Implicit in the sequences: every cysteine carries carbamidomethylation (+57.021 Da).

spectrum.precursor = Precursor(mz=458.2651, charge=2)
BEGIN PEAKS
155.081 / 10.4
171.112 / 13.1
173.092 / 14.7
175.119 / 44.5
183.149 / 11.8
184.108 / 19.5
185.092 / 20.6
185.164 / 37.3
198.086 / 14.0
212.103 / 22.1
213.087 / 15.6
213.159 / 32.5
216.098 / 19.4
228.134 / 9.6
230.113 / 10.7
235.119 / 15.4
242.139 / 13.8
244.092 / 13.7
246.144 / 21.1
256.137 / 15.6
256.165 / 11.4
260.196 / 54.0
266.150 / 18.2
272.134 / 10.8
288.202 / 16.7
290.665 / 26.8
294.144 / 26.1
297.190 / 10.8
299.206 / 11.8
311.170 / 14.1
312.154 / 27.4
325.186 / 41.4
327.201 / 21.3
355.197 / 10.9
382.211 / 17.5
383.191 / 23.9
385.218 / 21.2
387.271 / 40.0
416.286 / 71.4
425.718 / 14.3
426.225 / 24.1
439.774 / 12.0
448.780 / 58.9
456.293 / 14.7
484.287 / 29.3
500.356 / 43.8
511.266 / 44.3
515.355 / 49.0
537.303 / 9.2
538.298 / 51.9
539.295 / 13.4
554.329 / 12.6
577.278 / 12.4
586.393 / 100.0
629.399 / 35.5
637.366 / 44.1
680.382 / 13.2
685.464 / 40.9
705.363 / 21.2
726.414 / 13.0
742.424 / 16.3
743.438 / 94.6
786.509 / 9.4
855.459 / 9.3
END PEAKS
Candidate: ATNELVLR
Confidence: weak
Other possibilities: ATNELVIR - weak
Observed mass: 914.516 Da
Fragment assignments, assuming the first: y(1) at 175.119, y(2) at 288.202, y(3) at 387.271, y(4) at 500.356, y(5) at 629.399, y(6) at 743.438, b(2) at 173.092, y(6)-NH3 at 726.414, b(2)-H2O at 155.081

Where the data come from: The sample under study is from Nicotiana benthamiana. Sample conditions: material: leaf; treatment: vehicle (DMSO). Protein cleavage by trypsin. Mass spectrometer: Q Exactive. Fragmentation method: HCD.